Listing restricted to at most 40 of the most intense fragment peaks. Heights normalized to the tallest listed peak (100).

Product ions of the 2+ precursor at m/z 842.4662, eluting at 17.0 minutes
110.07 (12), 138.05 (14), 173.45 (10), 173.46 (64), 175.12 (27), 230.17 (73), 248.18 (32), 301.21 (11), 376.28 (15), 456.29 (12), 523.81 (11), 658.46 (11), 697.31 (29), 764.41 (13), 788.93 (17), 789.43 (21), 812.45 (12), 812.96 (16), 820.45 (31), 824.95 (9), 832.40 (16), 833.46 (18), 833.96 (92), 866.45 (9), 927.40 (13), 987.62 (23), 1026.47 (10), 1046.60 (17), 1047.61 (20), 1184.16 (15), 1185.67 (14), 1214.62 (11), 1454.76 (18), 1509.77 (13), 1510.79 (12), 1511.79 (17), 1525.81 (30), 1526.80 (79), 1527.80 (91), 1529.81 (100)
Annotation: 833.96 is p-NH3 2+ | 230.17 is whole tag | 697.31 is y6 | 175.12 is y1 | 987.62 is b5 | 833.46 is p-H2O 2+ | 927.40 is y8 | 658.46 is b2 | 301.21 is b1 | 1026.47 is y9
Call: (tmt)-AK(tmt)VTEFGC(cam)GTR
Estimated confidence: high, 99%
Elemental formula: C67[13C]8H124N18[15N]2O21S
Monoisotopic mass: 1682.9180 Da
Error: -0.1 ppm
Explained intensity: 29%
Bond coverage: 5 of 10
Neutral mass: 1682.918 Da
Order not shown by the fragments: T4-E5, F6-T10

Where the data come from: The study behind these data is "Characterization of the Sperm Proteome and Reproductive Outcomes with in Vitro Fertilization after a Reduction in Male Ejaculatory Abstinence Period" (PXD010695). The material is from Homo sapiens. Conditions of this sample: material: sperm from semen; clinical group: normal. Protease for the digest: trypsin. The fragmentation method was HCD, and the measurements were made on Orbitrap Fusion.